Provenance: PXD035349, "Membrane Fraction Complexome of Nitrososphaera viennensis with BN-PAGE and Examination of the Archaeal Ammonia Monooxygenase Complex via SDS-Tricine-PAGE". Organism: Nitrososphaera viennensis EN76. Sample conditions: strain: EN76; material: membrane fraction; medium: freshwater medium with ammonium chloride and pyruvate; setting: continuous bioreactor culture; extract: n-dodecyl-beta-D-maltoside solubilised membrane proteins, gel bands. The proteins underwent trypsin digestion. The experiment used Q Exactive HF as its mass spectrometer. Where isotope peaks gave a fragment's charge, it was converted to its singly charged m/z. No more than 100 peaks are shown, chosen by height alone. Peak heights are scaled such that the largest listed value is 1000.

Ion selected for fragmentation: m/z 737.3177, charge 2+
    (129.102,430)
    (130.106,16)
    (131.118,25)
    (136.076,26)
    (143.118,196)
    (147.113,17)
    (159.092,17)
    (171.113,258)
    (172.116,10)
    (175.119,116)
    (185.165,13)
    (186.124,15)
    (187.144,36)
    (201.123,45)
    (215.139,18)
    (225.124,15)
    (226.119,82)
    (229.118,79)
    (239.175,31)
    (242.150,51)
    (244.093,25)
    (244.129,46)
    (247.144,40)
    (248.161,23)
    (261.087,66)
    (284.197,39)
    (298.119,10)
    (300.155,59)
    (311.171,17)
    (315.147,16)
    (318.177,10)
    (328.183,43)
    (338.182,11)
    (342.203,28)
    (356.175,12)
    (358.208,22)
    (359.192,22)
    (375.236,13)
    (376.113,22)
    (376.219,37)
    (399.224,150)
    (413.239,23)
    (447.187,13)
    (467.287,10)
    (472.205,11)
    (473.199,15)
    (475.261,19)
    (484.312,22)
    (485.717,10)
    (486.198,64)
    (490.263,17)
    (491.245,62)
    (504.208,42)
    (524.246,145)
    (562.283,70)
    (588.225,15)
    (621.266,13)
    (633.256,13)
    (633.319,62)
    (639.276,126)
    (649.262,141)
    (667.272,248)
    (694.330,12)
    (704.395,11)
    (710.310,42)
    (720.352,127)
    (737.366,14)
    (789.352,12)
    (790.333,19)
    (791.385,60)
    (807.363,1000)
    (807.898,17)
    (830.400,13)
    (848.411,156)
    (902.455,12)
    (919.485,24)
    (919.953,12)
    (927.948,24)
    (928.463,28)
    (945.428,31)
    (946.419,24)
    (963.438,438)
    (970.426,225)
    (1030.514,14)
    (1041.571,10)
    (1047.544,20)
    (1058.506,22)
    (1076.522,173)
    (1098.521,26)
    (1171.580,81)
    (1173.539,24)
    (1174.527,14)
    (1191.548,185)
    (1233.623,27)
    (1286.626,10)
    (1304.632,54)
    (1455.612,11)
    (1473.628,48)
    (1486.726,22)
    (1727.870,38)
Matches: {"YN(-nh3)DKYPADYADR": "more likely than not"}
What each peak is: 136.076 (Imm-Y); 175.119 (y1); 261.087 (b2); 376.113 (b3); 447.187 (int(YPAD)); 485.717 (y8(2+)); 486.198 (b4-H2O); 504.208 (b4); 524.246 (y4); 621.266 (y5-H2O); 633.256 (int(PADYAD)); 639.276 (y5); 649.262 (b5-H2O); 667.272 (b5); 710.310 (y6); 789.352 (y7-H2O); 790.333 (y7-NH3); 807.363 (y7); 970.426 (y8); 1098.521 (y9); 1473.628 (parent)